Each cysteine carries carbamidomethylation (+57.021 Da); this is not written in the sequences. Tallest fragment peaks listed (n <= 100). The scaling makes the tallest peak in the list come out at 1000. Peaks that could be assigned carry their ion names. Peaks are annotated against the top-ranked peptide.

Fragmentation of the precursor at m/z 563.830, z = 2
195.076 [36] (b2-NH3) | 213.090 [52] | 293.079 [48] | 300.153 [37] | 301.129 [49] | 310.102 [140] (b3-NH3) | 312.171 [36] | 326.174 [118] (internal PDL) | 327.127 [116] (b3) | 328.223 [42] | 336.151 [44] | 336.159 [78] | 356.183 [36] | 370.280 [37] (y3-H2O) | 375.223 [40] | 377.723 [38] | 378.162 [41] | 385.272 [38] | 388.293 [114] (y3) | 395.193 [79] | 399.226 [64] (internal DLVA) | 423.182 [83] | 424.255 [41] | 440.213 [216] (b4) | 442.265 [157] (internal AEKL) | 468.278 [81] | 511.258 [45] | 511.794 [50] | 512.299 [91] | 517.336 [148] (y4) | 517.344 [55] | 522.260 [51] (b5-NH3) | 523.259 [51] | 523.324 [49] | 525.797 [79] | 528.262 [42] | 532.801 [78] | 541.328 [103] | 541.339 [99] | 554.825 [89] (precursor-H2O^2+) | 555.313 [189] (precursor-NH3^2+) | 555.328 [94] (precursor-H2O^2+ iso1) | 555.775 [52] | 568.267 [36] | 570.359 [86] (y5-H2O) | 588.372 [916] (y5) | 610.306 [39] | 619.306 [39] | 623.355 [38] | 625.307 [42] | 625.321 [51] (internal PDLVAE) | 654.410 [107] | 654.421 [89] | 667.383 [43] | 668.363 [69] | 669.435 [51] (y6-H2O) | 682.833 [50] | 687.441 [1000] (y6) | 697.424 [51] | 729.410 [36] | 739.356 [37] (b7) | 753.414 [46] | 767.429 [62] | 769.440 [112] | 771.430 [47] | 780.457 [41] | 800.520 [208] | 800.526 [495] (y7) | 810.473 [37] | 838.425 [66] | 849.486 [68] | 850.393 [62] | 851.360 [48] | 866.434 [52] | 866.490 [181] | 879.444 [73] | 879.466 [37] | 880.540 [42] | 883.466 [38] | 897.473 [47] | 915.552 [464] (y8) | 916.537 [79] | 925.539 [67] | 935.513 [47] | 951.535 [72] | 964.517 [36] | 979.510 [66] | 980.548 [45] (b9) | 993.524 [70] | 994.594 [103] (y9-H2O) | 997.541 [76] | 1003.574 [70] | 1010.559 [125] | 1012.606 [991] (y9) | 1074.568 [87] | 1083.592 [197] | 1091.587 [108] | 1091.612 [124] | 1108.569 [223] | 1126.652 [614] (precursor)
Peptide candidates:
* NPDLVAEKLK (secure, 99%)
Matched intensity: 56%
Bond coverage: 8 of 9
Species: Chryseobacterium nematophagum
Stretches of unproven order: K8-L9

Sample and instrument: The biological source of the sample is Chryseobacterium nematophagum. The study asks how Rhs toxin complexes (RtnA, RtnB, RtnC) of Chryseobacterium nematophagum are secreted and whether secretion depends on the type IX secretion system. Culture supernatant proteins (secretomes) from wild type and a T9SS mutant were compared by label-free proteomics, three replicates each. Sample conditions: material: culture supernatant (secreted proteins); time: overnight culture; extract: TCA precipitation. Protease used: trypsin. The instrument was timsTOF HT.